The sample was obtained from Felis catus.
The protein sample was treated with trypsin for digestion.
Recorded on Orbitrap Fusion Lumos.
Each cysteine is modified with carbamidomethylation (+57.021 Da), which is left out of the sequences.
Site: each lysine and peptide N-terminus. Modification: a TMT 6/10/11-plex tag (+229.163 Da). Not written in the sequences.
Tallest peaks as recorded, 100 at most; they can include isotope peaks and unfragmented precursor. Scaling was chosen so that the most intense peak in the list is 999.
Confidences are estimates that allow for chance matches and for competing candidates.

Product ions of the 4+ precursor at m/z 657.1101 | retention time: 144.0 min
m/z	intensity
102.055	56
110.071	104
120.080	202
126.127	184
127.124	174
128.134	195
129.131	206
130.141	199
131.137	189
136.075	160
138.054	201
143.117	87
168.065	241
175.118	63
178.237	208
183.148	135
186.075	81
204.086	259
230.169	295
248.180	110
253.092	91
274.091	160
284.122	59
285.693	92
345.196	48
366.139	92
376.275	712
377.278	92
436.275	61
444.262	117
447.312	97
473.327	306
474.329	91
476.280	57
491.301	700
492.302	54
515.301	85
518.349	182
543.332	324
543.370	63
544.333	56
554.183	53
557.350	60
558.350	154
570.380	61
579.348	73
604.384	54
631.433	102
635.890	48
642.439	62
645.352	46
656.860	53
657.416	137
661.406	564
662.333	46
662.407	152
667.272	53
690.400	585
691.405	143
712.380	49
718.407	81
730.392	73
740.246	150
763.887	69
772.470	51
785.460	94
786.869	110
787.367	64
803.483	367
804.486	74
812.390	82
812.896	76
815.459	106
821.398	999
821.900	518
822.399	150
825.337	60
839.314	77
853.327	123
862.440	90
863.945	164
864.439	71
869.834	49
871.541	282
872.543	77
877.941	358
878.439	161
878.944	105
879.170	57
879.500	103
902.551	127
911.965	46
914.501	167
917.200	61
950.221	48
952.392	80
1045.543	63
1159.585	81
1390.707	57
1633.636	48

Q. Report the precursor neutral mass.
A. Mass (neutral) 2624.411 Da, computed as (m/z − 1.00728) × 4.

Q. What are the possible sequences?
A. {"DVVFIVGEGEDHDIPIGIDK": "99%"}

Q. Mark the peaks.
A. Imm-E 102.055; Imm-H 110.071; Imm-F 120.080; tag reporter 126.127; tag reporter 127.124; tag reporter 128.134; tag reporter 129.131; tag reporter 130.141; tag reporter 131.137; tag ion 230.169; int DH 253.092; b1 345.196; y1 376.275; y1 M+1 377.278; y6++ 436.275; b2 444.262; y2 491.301; y2 M+1 492.302; b3 543.332; b3 M+1 544.333; y3 604.384; y4 661.406; a4 662.407; b4 690.400; b4 M+1 691.405; b12++ 763.887; b5 803.483; b5 M+1 804.486; b13-H2O++ 812.390; b13-H2O++ M+1 812.896; b13++ 821.398; b13++ M+1 821.900; b13++ M+2 822.399; y14++ 862.440; y6 871.541; y6 M+1 872.543; b14++ 877.941; b14++ M+1 878.439; b14++ M+2 878.944; b6 902.551; y15++ 911.965

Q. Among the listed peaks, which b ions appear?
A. b1, b2, b3, b4, b5, b6, b12, b13 and b14.

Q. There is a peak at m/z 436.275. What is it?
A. m/z 436.275, ion y6++, the last 6 residues (PIGIDK), charge 2+.